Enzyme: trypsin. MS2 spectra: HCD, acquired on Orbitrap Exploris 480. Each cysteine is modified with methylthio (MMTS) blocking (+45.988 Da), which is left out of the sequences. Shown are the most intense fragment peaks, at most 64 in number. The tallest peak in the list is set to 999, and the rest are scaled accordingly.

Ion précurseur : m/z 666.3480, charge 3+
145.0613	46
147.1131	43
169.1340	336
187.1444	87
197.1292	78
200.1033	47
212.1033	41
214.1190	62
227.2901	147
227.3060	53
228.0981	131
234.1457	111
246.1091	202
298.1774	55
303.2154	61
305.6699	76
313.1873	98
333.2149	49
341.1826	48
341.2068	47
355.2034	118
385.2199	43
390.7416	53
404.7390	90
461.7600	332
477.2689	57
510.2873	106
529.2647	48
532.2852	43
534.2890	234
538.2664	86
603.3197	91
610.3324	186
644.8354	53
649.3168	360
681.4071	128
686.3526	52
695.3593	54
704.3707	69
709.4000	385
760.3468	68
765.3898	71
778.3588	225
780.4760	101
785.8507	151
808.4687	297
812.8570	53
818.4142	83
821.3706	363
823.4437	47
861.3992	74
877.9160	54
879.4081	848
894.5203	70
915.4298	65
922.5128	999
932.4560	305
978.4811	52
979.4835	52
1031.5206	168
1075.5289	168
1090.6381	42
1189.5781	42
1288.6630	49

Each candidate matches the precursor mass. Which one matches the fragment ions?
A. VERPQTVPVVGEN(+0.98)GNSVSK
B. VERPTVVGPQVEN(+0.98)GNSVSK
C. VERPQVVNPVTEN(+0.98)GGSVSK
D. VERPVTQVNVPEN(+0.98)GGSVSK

VERPQVVNPVTEN(+0.98)GGSVSK (C).

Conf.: high
Peak labels: b8 = 922.5128 | y9 = 879.4081 | b6 = 709.4000 | y7 = 649.3168 | internal PV-CO = 169.1340 | b8²⁺ = 461.7600 | b7 = 808.4687 | y6 = 534.2890 | y8 = 778.3588 | b5 = 610.3324 | y11 = 1075.5289 | a6 = 681.4071 | b6²⁺ = 355.2034 | y2 = 234.1457 | b9²⁺ = 510.2873 | a7 = 780.4760 | internal VVN = 313.1873 | b7²⁺ = 404.7390 | y11²⁺ = 538.2664 | internal PV = 197.1292 | b5²⁺ = 305.6699 | y9-H2O = 861.3992 | a8 = 894.5203 | y8-H2O = 760.3468 | internal VN = 214.1190 | y5 = 477.2689 | internal PVT = 298.1774 | y10 M+1 = 979.4835 | y10 = 978.4811 | y3 = 333.2149 | y11-H2O²⁺ = 529.2647 | internal GS = 145.0613 | b3 = 385.2199 | y1 = 147.1131 | y12 = 1189.5781 | internal NP = 212.1033